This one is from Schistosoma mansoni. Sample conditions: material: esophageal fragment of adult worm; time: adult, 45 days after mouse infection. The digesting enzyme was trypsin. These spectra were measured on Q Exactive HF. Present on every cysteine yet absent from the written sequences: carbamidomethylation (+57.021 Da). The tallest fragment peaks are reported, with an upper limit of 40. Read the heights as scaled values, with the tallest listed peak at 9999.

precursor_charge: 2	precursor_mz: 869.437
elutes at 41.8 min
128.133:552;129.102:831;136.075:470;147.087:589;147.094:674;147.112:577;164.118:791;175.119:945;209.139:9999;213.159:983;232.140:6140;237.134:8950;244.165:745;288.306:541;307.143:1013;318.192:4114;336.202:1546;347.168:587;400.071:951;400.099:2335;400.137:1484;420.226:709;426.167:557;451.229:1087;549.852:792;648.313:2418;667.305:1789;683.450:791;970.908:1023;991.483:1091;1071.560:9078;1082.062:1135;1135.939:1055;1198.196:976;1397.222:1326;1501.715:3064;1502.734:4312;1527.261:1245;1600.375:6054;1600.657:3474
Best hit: HVVDSEPLNVNNLCK
Chance of being right: 90%
Chemical formula: C73H120N22O25S; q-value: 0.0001; Taxon: Schistosoma mansoni; Precursor neutral mass: 1736.859 Da; Order taken from the database: H1-V2, S5-E6, P7-N9
Peaks accounted for: 209.139 (a(2)), 1071.560 (y(9)), 237.134 (b(2)), 318.192 (b(3)-H2O), 648.313 (y(5)), 667.305 (b(6)), 336.202 (b(3)), 991.483 (b(9)), 451.229 (b(4)), 307.143 (y(2)), 129.102 (y(1)-H2O), 420.226 (y(3)), 147.112 (y(1))